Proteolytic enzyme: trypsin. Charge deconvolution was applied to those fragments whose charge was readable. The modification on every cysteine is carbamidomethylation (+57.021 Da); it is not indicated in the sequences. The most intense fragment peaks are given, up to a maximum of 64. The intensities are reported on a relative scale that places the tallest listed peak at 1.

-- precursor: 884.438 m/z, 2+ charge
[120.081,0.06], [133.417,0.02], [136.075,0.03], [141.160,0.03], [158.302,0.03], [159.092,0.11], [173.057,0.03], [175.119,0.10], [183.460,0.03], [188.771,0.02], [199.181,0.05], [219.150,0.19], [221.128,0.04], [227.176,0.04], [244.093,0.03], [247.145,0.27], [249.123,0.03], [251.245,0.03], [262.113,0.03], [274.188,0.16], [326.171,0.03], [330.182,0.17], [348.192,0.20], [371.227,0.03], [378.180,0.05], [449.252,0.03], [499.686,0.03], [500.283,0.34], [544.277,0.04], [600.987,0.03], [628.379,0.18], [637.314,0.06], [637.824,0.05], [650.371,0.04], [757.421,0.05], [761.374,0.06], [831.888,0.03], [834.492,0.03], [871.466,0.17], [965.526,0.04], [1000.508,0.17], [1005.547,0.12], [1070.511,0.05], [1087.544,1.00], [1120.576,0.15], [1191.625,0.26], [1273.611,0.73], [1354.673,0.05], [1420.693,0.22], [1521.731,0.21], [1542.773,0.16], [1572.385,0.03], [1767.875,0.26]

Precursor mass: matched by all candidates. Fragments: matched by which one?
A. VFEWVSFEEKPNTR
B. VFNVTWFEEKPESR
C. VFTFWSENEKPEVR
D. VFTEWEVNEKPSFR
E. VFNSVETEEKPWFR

It's C: VFTFWSENEKPEVR.

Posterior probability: 0.99
Peak assignments:
- immonium F, 120.081
- immonium W, 159.092
- y1, 175.119
- a2, 219.150
- FT-CO internal, 221.128
- EN internal, 244.093
- b2, 247.145
- FT internal, 249.123
- y2, 274.188
- PEV internal, 326.171
- b3-H2O, 330.182
- b3, 348.192
- y4, 500.283
- y9 2+, 544.277
- y5, 628.379
- y10 2+, 637.314
- y6, 757.421
- y12 2+, 761.374
- y7, 871.466
- y8, 1000.508
- y9-NH3, 1070.511
- y9, 1087.544
- y10, 1273.611
- y11, 1420.693
- y12, 1521.731
- precursor, 1767.875